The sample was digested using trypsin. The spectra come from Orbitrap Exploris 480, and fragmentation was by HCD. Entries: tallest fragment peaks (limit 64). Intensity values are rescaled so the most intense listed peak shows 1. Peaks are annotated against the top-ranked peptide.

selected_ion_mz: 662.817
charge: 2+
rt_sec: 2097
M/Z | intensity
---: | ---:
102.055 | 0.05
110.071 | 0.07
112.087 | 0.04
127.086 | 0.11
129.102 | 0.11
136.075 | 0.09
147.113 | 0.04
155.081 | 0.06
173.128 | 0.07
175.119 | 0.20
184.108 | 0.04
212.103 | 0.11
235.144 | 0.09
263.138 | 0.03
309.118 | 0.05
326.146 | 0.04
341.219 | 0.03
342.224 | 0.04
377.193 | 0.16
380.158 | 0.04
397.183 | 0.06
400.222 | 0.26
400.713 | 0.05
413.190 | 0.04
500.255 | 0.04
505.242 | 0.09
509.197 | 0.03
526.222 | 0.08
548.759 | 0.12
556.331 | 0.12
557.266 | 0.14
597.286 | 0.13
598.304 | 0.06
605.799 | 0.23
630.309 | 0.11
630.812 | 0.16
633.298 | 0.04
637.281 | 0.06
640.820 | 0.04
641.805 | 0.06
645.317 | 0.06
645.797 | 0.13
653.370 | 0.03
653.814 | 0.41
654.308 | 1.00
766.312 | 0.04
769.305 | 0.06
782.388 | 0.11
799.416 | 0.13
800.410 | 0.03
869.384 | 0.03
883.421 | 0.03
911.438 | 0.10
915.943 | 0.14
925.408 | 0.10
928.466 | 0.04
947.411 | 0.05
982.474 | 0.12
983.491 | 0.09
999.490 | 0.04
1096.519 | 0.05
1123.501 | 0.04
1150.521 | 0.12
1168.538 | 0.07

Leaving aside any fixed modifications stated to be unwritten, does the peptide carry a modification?
No reportable modification.

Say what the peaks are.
{"175.119": "y1", "400.222": "y3", "556.331": "y4", "799.416": "y7", "928.466": "y8", "999.490": "y9", "500.255": "y9(2+)", "557.266": "y10(2+)", "605.799": "y11(2+)", "212.103": "b2", "326.146": "b3", "397.183": "b4", "526.222": "b5", "769.305": "b8", "925.408": "b9", "1150.521": "b11", "782.388": "y7-NH3", "911.438": "y8-NH3", "982.474": "y9-NH3", "1096.519": "y10-NH3", "548.759": "y10-NH3(2+)", "597.286": "y11-NH3(2+)", "309.118": "b3-NH3", "380.158": "b4-NH3", "509.197": "b5-NH3", "184.108": "a2", "653.814": "prec-H2O(2+)", "654.308": "prec-NH3(2+)", "102.055": "imm(E)", "112.087": "imm(R-NH3)"}

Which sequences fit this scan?
NPNAEGGERPQR
Probability: 99%